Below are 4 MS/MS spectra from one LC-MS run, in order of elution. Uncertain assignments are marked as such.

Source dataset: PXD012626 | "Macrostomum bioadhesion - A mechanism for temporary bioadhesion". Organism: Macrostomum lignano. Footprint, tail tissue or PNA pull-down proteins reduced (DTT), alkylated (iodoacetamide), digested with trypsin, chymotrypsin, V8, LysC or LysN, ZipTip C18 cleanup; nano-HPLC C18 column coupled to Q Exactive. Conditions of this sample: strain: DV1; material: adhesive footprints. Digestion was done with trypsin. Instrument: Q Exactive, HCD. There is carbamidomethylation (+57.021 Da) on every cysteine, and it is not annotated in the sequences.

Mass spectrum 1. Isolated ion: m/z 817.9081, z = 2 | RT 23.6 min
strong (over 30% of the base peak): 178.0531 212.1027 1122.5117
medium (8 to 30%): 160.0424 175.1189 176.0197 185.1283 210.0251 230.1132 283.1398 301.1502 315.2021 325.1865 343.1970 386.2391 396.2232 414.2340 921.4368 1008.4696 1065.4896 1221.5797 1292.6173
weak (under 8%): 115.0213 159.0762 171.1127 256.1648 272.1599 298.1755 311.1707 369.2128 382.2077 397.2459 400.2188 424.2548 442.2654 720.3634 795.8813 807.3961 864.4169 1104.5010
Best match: ASALAVGGSGGSGGGSSTVR - very strong
Chemical formula: C64H111N23O27; Calculated mass: 1633.8020 Da; Residues the ladder does not order: A1-S2, G13-V19
Peak annotations:
- b2, 159.08
- int(AV), 171.11
- y1, 175.12
- int(AL), 185.13
- b3-H2O, 212.10
- b3, 230.11
- int(ALA), 256.16
- int(SAL), 272.16
- int(VGGS), 301.15
- a4, 315.20
- b4-H2O, 325.19
- b4, 343.20
- a5, 386.24
- b5-H2O, 396.22
- b5, 414.23
- y8, 720.36
- y9, 807.40
- y10, 864.42
- y11, 921.44
- y12, 1008.47
- y13, 1065.49
- y14-H2O, 1104.50
- y14, 1122.51
- y15, 1221.58
- y16, 1292.62

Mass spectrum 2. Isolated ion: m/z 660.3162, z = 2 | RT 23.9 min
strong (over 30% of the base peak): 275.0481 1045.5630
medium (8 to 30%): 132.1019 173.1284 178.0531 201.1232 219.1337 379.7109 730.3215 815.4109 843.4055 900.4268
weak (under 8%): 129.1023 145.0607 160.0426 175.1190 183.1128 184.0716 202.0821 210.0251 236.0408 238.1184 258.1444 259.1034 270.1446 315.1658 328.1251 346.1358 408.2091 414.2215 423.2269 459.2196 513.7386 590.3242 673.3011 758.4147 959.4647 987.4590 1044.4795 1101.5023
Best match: SSGRGGGGGGIGDSAK - moderate
Peak annotations:
- y1-H2O, 129.10
- y2-NH3, 201.12
- y5-H2O, 459.22
- b9, 673.30
- b10, 730.32
- a11, 815.41
- b11, 843.41
- b12, 900.43

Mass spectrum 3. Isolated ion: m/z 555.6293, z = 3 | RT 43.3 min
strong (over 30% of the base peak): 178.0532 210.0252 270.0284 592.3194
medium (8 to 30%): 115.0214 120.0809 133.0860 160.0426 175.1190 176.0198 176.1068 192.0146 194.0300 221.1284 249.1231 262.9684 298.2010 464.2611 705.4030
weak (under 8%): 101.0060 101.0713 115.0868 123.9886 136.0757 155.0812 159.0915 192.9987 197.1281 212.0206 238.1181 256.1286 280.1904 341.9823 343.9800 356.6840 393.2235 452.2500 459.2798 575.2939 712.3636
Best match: FTPGTLTNQIQAAFR - strong
Chemical formula: C75H117N21O22; Calculated mass: 1663.8682 Da; Residues the ladder does not order: F1-T2, P3-Q9, A13-F14
Peak annotations:
- imm(Q), 101.07
- imm(F), 120.08
- y1, 175.12
- a2, 221.13
- int(TPG-H2O), 238.12
- b2, 249.12
- int(TPG), 256.13
- y3, 393.22
- y4, 464.26
- y5-NH3, 575.29
- y5, 592.32
- y6, 705.40

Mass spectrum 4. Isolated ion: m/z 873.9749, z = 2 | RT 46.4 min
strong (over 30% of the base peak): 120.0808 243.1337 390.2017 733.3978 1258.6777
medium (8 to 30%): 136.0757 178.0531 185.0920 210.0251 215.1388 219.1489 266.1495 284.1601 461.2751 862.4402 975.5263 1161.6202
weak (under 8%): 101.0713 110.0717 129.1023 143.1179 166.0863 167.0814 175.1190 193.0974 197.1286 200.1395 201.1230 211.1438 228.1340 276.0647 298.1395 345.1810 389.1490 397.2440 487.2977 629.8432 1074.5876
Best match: LEFVPSVIEPSFGIGR - very strong
Chemical formula: C82H127N19O23; Calculated mass: 1745.9352 Da; Residues the ladder does not order: L1-E2, P10-G15
Peak annotations:
- imm(F), 120.08
- int(PS-H2O), 167.08
- y1, 175.12
- int(PS), 185.09
- int(VP), 197.13
- a2, 215.14
- int(GIG), 228.13
- b2, 243.13
- int(VPS-H2O), 266.15
- int(VPS), 284.16
- b3, 390.20
- int(PSVI), 397.24
- y12++, 629.84
- y7, 733.40
- y8, 862.44
- y9, 975.53
- y10, 1074.59
- y11, 1161.62
- y12, 1258.68